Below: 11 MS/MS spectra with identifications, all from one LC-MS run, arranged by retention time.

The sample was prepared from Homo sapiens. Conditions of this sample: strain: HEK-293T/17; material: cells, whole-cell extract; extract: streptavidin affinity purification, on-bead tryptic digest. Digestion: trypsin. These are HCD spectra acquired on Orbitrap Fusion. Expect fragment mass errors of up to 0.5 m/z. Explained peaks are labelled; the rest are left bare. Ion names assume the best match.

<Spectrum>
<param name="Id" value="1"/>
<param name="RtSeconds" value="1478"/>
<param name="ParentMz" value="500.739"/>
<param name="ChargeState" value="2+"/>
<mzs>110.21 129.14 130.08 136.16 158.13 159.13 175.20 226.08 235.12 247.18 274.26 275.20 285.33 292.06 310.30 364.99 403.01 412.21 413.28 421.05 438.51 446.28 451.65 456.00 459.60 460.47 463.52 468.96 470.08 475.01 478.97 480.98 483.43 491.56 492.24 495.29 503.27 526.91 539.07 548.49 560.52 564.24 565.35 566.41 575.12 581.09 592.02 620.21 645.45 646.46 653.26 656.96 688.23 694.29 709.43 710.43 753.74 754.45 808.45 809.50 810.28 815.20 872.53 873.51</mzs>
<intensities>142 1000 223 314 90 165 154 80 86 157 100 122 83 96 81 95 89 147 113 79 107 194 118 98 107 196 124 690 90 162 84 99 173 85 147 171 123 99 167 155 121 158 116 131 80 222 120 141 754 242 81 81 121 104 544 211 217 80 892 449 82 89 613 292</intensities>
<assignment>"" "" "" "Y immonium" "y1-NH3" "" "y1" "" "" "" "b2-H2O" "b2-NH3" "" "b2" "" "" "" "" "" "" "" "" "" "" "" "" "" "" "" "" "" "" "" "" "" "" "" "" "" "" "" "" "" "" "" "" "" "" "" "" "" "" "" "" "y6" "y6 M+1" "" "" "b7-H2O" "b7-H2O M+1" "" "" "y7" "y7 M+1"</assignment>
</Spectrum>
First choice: KYGLNM[+15.9949]CR (90%)

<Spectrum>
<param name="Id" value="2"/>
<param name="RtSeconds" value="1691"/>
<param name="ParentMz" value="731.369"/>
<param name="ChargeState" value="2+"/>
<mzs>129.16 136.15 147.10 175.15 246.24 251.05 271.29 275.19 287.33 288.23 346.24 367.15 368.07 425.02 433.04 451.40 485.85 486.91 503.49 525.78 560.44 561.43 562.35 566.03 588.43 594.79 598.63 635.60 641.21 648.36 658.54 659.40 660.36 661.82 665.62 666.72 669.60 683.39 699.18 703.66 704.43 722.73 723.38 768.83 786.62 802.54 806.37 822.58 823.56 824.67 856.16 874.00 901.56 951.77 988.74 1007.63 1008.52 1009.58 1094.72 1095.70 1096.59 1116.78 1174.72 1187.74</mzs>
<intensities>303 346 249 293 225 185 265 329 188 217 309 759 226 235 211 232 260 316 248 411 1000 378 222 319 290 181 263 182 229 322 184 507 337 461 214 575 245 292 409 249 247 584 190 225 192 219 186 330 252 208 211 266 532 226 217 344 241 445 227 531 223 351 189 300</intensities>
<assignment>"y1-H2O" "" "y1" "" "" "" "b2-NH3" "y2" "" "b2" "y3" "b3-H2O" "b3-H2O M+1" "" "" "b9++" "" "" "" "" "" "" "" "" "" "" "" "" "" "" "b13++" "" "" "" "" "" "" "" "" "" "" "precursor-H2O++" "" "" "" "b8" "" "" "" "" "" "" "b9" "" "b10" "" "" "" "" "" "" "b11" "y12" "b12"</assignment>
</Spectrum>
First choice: MRPGVACSVSQAQK (90%)

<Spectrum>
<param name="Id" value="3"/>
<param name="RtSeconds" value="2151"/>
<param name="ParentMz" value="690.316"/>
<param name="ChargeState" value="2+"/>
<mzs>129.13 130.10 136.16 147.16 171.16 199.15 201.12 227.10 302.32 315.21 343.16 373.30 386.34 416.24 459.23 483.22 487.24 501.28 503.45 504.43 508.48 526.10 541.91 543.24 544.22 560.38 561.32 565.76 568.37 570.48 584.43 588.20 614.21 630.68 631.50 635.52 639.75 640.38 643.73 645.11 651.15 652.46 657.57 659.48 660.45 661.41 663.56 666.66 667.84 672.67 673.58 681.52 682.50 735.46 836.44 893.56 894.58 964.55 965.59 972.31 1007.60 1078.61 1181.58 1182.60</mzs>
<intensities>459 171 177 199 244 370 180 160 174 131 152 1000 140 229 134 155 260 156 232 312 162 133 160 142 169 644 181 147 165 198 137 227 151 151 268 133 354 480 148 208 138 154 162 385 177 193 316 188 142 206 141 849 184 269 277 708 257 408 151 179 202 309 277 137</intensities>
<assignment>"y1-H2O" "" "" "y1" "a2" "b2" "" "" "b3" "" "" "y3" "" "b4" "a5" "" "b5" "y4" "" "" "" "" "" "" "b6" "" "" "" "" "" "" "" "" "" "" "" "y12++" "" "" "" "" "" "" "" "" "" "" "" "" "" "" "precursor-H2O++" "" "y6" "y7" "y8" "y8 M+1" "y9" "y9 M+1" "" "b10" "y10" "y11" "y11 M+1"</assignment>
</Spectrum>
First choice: TPCNAGTFSQPEK (90%)

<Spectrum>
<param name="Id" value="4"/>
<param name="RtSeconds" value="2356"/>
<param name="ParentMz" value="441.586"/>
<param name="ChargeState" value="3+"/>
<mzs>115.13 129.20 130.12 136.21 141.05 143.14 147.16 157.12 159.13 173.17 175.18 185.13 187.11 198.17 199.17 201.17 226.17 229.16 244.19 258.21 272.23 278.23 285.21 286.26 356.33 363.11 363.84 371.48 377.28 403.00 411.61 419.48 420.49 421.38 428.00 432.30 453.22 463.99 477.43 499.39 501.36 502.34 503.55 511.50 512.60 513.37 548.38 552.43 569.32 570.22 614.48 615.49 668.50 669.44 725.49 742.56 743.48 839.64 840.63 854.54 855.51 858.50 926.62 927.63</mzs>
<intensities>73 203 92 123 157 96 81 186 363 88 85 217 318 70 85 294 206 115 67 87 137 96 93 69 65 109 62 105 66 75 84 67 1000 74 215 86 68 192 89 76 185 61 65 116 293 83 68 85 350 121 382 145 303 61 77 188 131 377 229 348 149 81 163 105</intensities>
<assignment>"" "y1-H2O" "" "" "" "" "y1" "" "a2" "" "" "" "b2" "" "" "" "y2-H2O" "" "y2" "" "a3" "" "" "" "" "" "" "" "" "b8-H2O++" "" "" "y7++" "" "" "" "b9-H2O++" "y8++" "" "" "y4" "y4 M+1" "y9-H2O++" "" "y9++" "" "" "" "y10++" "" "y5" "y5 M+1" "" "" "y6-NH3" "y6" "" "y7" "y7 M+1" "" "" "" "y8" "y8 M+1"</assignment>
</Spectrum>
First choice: GEIPSPQLTRPK (99%)
Molecular formula: C58H99N17O18
Calculated monoisotopic mass: 1321.7354 Da
Bonds covered: 9 of 11

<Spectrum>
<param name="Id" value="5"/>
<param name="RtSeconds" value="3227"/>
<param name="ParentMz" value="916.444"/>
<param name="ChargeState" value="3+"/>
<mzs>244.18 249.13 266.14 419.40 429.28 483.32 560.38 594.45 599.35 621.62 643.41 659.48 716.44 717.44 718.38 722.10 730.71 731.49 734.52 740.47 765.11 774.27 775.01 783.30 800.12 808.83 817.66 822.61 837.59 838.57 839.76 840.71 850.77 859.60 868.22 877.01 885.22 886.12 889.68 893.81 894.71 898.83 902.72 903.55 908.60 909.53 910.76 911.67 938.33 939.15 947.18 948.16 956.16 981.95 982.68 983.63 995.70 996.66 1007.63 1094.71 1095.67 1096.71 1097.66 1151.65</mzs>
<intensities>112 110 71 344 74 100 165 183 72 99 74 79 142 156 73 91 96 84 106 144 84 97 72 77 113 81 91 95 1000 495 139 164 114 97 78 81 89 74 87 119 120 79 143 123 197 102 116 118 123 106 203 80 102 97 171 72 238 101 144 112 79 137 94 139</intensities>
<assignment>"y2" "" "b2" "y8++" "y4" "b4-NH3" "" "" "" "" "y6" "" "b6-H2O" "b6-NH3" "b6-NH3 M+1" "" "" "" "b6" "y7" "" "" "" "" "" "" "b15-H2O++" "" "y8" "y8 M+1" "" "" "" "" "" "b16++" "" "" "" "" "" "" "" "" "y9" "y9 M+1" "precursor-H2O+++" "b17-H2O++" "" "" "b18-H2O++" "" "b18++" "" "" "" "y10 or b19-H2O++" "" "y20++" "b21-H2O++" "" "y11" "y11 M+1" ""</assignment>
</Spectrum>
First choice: QHFSPHPWTSASNSSTSAPPTLGQPK (90%)
Molecular formula: C121H179N35O39
Calculated monoisotopic mass: 2746.3099 Da
Bonds covered: 10 of 25

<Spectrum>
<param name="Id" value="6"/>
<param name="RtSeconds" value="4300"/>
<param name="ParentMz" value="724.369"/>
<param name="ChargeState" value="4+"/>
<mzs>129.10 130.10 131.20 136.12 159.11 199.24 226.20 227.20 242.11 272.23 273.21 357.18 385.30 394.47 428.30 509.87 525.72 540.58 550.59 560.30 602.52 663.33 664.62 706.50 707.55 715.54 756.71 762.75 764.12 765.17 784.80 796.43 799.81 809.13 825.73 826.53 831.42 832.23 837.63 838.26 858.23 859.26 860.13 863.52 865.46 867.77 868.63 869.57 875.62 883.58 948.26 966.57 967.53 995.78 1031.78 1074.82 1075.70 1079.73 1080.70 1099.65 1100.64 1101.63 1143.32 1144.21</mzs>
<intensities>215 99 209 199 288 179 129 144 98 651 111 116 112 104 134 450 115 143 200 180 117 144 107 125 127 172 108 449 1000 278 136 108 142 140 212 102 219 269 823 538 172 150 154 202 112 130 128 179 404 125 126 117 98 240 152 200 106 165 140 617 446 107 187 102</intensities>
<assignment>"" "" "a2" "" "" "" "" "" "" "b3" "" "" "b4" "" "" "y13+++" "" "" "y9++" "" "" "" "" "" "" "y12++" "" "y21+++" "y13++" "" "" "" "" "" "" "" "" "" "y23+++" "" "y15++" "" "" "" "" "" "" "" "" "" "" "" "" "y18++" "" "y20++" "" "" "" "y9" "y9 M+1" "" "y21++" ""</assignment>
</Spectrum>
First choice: SALIPQHSAGCDSTPTTKPQWSLELAR (90%)

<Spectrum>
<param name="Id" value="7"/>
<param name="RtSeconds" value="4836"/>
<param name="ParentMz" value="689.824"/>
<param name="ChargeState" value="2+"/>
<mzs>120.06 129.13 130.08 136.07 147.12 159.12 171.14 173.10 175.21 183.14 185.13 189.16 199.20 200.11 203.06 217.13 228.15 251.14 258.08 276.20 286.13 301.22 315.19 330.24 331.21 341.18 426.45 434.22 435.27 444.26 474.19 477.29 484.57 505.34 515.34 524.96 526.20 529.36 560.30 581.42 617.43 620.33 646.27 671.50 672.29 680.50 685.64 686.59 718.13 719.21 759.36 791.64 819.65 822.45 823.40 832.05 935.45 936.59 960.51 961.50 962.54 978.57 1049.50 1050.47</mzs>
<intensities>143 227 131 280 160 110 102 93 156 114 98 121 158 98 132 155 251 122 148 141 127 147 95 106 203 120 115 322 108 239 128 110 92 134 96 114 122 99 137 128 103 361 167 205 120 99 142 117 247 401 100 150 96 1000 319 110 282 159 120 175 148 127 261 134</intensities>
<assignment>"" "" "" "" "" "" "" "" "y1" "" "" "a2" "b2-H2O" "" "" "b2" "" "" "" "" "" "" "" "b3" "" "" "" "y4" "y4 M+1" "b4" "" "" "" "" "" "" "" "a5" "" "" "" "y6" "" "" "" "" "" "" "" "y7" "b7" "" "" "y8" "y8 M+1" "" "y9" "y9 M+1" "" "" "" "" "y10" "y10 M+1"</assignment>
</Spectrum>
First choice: LCLNICVGESGDR (90%)

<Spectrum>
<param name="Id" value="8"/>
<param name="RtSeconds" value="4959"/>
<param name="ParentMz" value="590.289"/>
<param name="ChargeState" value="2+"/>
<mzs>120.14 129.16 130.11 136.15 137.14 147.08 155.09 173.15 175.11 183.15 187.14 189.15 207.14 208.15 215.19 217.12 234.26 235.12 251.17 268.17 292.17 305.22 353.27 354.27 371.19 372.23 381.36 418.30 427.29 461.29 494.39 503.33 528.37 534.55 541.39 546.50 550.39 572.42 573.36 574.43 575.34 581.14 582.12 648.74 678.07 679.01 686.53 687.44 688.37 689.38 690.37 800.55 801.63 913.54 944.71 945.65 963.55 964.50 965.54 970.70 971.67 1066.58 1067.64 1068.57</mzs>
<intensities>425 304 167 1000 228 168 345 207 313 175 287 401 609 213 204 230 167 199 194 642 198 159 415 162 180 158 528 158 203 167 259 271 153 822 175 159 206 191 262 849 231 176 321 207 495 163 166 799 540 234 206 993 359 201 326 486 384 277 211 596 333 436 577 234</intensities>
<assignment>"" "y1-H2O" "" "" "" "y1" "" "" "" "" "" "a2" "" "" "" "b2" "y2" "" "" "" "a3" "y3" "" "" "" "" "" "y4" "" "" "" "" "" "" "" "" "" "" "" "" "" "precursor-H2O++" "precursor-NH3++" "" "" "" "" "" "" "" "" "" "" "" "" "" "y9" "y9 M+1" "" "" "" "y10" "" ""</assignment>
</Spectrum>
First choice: ICCDLDVLASK (90%)

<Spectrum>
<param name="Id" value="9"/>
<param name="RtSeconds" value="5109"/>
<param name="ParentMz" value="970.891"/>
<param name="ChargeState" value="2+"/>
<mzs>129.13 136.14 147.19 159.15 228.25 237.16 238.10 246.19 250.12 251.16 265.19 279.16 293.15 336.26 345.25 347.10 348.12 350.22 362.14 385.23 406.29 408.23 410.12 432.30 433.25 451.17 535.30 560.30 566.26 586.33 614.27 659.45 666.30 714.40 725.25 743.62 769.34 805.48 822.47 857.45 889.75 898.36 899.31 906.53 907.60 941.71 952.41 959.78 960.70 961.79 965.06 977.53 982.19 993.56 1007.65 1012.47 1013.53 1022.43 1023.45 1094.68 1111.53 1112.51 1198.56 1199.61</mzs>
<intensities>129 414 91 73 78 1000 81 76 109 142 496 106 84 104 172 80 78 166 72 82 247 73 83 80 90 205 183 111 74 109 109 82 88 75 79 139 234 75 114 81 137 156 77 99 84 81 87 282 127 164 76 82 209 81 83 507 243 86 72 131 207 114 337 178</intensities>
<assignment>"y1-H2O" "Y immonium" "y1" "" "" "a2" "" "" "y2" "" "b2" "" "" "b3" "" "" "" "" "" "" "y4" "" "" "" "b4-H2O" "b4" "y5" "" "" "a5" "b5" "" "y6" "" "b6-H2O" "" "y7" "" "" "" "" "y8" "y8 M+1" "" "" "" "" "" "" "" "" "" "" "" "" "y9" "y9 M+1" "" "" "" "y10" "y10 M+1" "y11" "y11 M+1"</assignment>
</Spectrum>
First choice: TYADYESVNECMEGVCK (90%)

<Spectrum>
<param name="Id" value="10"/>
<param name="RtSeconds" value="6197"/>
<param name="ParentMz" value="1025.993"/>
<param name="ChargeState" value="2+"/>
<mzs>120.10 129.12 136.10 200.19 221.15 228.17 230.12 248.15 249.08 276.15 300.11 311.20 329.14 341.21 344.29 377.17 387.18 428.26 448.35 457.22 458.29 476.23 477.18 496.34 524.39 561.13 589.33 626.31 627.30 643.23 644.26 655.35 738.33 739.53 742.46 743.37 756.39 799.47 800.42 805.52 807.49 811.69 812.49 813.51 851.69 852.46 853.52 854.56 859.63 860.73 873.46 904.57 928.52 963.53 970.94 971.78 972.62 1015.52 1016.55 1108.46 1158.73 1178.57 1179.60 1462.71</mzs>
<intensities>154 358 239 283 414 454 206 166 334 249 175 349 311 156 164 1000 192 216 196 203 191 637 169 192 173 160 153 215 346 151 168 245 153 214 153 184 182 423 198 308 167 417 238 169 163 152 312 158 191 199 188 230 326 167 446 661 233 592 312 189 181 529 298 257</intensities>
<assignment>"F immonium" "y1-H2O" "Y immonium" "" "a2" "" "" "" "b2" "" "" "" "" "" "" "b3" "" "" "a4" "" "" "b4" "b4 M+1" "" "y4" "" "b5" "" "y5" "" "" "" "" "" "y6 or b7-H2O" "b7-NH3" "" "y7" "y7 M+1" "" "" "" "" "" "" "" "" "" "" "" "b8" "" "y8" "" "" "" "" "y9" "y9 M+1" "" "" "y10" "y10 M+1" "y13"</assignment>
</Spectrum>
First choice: TFQVLGNLYSEGDCTYLK (90%)

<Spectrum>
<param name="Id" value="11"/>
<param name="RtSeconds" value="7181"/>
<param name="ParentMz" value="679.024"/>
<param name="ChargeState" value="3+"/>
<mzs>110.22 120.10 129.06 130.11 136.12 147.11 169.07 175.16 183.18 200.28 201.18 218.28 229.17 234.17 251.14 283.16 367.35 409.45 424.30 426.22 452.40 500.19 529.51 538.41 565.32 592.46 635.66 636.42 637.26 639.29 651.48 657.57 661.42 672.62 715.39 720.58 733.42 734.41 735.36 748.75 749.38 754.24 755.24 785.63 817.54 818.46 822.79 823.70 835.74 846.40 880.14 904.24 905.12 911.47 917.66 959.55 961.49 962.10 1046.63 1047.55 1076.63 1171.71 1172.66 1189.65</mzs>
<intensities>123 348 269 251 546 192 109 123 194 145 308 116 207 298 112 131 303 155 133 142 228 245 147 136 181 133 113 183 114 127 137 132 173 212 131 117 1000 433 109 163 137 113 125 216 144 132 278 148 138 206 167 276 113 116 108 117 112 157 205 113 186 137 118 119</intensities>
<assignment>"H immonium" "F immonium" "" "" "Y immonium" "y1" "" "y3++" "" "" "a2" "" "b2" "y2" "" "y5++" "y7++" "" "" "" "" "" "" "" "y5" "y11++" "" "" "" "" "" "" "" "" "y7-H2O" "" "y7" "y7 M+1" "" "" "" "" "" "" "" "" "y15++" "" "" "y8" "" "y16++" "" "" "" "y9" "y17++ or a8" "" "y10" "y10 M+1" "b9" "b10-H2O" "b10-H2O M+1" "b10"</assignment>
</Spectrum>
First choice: LDYFLLSHSLLPALCDSK (90%)